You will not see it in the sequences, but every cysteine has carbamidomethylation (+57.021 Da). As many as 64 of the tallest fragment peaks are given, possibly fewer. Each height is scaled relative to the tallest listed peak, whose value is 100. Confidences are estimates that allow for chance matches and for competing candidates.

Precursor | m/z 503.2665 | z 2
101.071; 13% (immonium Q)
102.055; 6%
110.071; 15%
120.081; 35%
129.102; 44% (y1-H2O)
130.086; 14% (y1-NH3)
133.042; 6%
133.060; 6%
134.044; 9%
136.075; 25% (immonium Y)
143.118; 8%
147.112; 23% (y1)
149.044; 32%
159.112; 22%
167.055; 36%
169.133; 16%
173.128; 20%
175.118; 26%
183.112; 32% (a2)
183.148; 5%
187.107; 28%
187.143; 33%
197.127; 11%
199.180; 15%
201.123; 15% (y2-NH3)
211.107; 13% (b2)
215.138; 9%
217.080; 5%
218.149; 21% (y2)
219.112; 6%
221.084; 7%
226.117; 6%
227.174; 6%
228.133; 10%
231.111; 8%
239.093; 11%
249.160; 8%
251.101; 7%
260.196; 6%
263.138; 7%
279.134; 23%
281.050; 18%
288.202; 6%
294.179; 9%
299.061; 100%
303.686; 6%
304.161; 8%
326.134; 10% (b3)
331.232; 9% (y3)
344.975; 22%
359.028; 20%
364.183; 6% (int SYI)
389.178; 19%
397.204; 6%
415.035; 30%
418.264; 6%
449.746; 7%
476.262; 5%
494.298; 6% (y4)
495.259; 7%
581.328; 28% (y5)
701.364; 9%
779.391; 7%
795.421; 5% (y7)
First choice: [Gln->pyro-Glu]-QVDVSYIAK
Est. probability: 0.99
Calculated mass: 1004.5179 Da; Share of listed intensity explained: 26%; Backbone bonds with an ion: 7 of 8; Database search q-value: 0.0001; Neutral mass: 1004.518 Da; Order not fixed by the main ion series: Q1-V2

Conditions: Sample origin: Homo sapiens. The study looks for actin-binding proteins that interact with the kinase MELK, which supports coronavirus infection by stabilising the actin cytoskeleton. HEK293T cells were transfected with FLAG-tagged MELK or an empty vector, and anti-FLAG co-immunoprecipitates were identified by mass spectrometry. Conditions of this sample: strain: HEK293T; material: cell lysate; extract: anti-FLAG immunoprecipitate, 3×FLAG peptide eluate; time: 48 h after transfection. The protease used was trypsin. MS/MS on Q Exactive HF, fragmentation by HCD.